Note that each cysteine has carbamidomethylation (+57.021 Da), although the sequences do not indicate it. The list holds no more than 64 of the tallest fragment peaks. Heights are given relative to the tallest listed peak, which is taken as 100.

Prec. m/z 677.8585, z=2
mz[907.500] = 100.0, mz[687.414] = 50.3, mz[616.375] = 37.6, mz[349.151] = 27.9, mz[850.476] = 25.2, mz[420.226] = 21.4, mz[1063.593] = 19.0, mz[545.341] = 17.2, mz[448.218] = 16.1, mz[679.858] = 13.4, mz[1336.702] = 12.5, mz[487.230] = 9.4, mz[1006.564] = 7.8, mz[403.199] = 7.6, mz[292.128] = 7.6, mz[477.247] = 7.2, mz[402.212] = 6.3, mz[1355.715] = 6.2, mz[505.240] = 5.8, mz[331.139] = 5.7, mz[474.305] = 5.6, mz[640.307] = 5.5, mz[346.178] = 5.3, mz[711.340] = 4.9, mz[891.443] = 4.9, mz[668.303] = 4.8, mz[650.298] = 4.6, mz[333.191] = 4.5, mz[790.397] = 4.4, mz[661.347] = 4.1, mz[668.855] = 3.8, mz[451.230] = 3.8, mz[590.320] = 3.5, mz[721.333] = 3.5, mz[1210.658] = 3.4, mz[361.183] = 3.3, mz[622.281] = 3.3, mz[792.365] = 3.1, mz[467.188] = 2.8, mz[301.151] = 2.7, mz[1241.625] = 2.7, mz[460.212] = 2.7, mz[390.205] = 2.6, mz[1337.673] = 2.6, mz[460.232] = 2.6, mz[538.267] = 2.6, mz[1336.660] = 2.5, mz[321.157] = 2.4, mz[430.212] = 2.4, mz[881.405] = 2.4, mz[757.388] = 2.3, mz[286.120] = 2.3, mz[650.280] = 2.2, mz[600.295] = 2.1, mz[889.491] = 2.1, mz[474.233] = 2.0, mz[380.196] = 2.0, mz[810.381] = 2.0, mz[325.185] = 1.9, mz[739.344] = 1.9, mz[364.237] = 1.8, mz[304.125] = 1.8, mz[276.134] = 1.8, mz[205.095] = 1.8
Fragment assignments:
* 474.305 = y4
* 545.341 = y5
* 616.375 = y6
* 687.414 = y7
* 850.476 = y8
* 907.500 = y9
* 1006.564 = y10
* 1063.593 = y11
* 1210.658 = y12
* 292.128 = b3
* 349.151 = b4
* 448.218 = b5
* 505.240 = b6
* 668.303 = b7
* 739.344 = b8
* 810.381 = b9
* 881.405 = b10
* 889.491 = y9-H2O
* 331.139 = b4-H2O
* 430.212 = b5-H2O
* 487.230 = b6-H2O
* 650.298 = b7-H2O
* 721.333 = b8-H2O
* 792.365 = b9-H2O
* 321.157 = a4
* 420.226 = a5
* 477.247 = a6
* 640.307 = a7
* 668.855 = precursor-H2O++
* 205.095 = GF internal
* 301.151 = AAAS internal
Potential peptides:
#1 SGFGVGYAAASLVR (99%)
Mods: none
Chemical formula: C61H95N17O18
Monoisotopic mass: 1353.7041 Da
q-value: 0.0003
Source protein: 17 kDa surface antigen (CCNA_00359, A0A0H3C5P3)
Residues: 209-222
Species: Caulobacter vibrioides
Measured neutral mass: 1353.702 Da

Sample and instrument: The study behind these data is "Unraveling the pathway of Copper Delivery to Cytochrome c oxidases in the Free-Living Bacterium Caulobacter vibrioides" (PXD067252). Taxonomy: Caulobacter vibrioides NA1000. The sample: strain: NA1000; material: whole cells. Proteolysis: trypsin. MS/MS acquired on timsTOF Pro.